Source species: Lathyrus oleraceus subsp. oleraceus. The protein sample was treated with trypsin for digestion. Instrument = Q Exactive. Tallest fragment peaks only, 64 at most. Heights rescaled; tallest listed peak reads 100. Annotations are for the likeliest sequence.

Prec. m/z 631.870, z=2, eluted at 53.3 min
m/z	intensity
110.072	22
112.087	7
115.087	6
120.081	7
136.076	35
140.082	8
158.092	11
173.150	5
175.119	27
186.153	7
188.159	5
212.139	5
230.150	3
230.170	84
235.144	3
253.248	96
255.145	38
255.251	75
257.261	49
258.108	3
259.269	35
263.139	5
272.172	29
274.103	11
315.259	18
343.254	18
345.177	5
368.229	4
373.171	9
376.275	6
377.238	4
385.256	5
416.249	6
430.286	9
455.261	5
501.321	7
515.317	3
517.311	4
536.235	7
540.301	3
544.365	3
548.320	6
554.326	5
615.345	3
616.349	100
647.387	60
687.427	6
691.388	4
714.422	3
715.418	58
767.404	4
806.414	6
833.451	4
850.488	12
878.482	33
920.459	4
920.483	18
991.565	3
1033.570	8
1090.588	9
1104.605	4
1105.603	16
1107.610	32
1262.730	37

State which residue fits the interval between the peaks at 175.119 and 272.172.
They sit 97.053 apart, and that matches proline (P) (residue mass 97.053).

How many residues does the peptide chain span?
9 amino acid residues.

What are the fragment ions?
[(175.12, "y1+ +R"), (272.17, "y2+ +P"), (385.26, "y3+ +I"), (548.32, "y4+ +Y"), (647.39, "y5+ +V"), (833.45, "y7+ +AD"), (920.48, "y8+ +S"), (343.25, "b1+ +(+229.16)-I"), (430.29, "b2+ +S"), (501.32, "b3+ +A"), (616.35, "b4+ +D"), (715.42, "b5+ +V"), (878.48, "b6+ +Y"), (991.57, "b7+ +I"), (158.09, "y1-NH3+"), (255.15, "y2-NH3+"), (368.23, "y3-NH3+"), (315.26, "a1+"), (687.43, "a5+"), (850.49, "a6+"), (1262.73, "precursor+"), (235.14, "int VY-CO"), (263.14, "int VY"), (274.10, "int SAD"), (373.17, "int SADV"), (112.09, "Imm-R-NH3"), (136.08, "Imm-Y"), (230.17, "cleaved tag")]

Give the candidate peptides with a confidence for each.
(+229.16)-ISADVYIPR
Assignment confidence: 99%
Next best: none found

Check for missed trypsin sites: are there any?
None were missed.

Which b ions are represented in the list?
b1, b2, b3, b4, b5, b6 and b7.

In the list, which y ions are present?
y1, y2, y3, y4, y5, y7 and y8.

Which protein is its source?
V-type proton ATPase catalytic subunit A (KIW84_076861, A0A9D4VYX9, Pisum sativum), residues 115 to 123.